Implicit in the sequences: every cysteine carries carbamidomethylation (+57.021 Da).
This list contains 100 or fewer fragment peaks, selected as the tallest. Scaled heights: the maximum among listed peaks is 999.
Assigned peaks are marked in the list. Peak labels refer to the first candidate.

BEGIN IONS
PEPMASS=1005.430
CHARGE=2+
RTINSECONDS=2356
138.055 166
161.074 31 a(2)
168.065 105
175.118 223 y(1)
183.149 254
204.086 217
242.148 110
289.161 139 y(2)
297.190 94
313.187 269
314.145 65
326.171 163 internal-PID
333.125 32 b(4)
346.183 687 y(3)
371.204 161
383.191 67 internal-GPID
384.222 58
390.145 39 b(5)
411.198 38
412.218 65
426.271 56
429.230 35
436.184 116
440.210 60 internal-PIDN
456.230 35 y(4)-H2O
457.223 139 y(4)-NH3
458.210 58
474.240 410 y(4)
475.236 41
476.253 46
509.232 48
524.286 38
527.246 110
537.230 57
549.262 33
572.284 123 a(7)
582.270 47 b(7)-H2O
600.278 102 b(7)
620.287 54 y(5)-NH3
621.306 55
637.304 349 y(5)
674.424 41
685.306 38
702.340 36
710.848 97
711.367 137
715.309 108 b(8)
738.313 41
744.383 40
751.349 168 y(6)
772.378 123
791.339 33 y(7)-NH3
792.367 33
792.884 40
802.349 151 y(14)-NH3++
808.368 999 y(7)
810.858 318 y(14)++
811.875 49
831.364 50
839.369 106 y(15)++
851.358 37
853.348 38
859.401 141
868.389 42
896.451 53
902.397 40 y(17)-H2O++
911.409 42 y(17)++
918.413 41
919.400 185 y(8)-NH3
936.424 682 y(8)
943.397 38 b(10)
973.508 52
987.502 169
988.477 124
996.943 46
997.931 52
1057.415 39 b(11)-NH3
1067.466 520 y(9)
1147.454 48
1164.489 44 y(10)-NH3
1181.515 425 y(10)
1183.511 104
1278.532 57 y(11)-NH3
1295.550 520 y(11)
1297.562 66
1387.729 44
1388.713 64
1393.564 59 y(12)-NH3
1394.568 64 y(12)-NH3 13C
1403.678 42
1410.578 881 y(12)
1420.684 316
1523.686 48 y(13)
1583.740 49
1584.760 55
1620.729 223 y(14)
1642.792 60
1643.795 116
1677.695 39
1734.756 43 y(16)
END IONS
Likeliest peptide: GMSGGPIDNNMQGNYQGNR (confidence 0.99)
Modified residues: none
Elemental formula: C79H124N28O30S2
Bond coverage: 17 of 18
Residues whose order the peaks leave open: G1-M2

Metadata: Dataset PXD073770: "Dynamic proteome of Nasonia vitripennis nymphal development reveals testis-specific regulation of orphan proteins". The sample under study is from Nasonia vitripennis. The digestion used trypsin. Instrument = Q Exactive HF.